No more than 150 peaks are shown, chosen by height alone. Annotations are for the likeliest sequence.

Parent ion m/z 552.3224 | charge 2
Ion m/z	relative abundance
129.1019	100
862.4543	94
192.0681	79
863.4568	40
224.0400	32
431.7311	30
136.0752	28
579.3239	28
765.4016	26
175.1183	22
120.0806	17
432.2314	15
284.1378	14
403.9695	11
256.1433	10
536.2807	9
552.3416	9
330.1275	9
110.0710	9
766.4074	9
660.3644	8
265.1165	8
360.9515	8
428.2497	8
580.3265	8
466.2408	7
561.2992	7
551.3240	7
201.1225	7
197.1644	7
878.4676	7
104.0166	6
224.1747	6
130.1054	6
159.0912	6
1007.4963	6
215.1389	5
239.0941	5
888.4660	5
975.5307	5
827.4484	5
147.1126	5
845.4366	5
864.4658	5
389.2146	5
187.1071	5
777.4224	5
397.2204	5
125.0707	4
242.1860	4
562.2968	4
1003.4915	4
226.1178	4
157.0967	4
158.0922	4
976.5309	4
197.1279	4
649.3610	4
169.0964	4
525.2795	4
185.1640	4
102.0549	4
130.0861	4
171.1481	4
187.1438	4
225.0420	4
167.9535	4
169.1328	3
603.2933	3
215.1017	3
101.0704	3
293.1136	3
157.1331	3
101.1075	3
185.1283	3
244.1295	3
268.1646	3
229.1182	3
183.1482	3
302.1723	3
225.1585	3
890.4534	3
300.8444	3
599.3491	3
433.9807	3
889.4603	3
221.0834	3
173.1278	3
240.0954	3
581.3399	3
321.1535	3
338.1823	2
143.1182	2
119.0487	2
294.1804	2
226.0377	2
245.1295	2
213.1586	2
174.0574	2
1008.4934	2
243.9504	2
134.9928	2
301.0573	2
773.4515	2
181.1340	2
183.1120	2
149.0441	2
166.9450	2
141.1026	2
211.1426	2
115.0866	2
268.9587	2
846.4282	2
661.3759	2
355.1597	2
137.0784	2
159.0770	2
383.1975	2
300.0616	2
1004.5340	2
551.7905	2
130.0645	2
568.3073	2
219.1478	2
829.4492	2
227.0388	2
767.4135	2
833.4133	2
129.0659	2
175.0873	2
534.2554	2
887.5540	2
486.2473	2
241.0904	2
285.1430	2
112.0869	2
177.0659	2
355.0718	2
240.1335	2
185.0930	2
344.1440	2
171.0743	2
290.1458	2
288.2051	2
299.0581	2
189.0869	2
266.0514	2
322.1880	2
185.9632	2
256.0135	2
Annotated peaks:
m/z 175.1183: y1+
m/z 338.1823: y2+
m/z 466.2408: y3+
m/z 579.3239: y4+
m/z 765.4016: y5+
m/z 862.4543: y6+
m/z 431.7311: y6++
m/z 975.5307: y7+
m/z 242.1860: b2+
m/z 158.0922: y1-NH3+
m/z 321.1535: y2-NH3+
m/z 845.4366: y6-NH3+
m/z 224.1747: b2-H2O+
m/z 225.1585: b2-NH3+
m/z 101.1075: a1+
m/z 397.2204: internal-LPW
m/z 525.2795: internal-PWLQ
m/z 101.0704: Imm-Q
m/z 112.0869: Imm-R-NH3
m/z 136.0752: Imm-Y
m/z 159.0912: Imm-W
m/z 137.0784: Imm-Y isotope
m/z 432.2314: y6++ isotope
m/z 580.3265: y4+ isotope
m/z 766.4074: y5+ isotope
m/z 767.4135: y5+ 2nd isotope
m/z 863.4568: y6+ isotope
m/z 864.4658: y6+ 2nd isotope
m/z 976.5309: y7+ isotope
Possible sequences:
1. KLPWLQYR 0.99
Mods: none; Elemental formula: C54H82N14O11; Theoretical neutral mass: 1102.6287 Da; Explained intensity: 37%; Backbone bonds with an ion: 7 of 7; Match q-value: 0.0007; Order taken from the database: none
Probably mixed in: YEIDKETGALFVDR/3 at m/z 552.61, with y2+ 290.1458, b2+ 293.1136, y3+ 389.2146, y4+ 536.2807, y5+ 649.3610, y7+ 777.4224, y8+ 878.4676

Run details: Cleaved with trypsin. MS used: Q Exactive HF.